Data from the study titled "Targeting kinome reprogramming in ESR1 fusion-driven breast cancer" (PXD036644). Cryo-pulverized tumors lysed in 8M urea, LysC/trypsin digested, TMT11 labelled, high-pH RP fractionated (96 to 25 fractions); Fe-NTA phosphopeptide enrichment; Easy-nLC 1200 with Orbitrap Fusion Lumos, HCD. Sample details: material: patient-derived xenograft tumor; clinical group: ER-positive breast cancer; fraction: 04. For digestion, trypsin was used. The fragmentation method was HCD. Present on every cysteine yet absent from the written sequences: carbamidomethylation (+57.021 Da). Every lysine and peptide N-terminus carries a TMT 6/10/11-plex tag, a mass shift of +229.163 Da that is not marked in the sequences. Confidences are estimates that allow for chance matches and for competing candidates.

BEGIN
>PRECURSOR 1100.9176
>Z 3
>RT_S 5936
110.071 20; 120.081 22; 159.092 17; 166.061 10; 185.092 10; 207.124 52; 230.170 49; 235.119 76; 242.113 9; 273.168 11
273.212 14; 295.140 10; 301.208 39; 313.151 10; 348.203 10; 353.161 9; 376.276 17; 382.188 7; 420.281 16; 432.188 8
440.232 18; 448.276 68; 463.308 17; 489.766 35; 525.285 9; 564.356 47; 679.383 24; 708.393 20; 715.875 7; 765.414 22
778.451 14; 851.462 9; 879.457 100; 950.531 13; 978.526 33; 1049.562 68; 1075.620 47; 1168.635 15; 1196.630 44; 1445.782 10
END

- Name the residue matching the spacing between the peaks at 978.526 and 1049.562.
  Delta = 71.036; match: alanine (A) (residue mass 71.037).

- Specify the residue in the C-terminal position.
  K = lysine.

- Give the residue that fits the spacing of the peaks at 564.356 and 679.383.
  Between the peaks lies a gap of 115.027, matching aspartate (D), for which the residue mass is 115.027.

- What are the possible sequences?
  AFPYGNVAFPHLPGSAPSWPSLVDTSK
Chance of being right: 0.99
Other candidates: none in contention

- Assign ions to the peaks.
  110.071: immonium H
120.081: immonium F
159.092: immonium W
185.092: int. PS
207.124: int. PH-CO
230.170: whole tag
235.119: int. PH
242.113: int. PGS
273.212: a(1)
301.208: b(1)
313.151: int. PGSA
348.203: int. PHL
376.276: y(1)
382.188: int. FPH
420.281: a(2)
432.188: int. PYGN
448.276: b(2)
463.308: y(2)
564.356: y(3)
679.383: y(4)
708.393: b(4)
715.875: b(11)(2+)
765.414: b(5)
778.451: y(5)
851.462: a(6)
879.457: b(6)
950.531: a(7)
978.526: b(7)
1049.562: b(8)
1075.620: y(8)
1168.635: a(9)
1196.630: b(9)
1445.782: y(11)

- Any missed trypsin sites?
  None present.

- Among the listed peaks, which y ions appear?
  y1, y2, y3, y4, y5, y8 and y11.

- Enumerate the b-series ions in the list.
  b1, b2, b4, b5, b6, b7, b8, b9 and b11.

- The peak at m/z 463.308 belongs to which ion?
  The ion y(2) accounts for m/z 463.308: the last 2 residues (SK), charge 1+.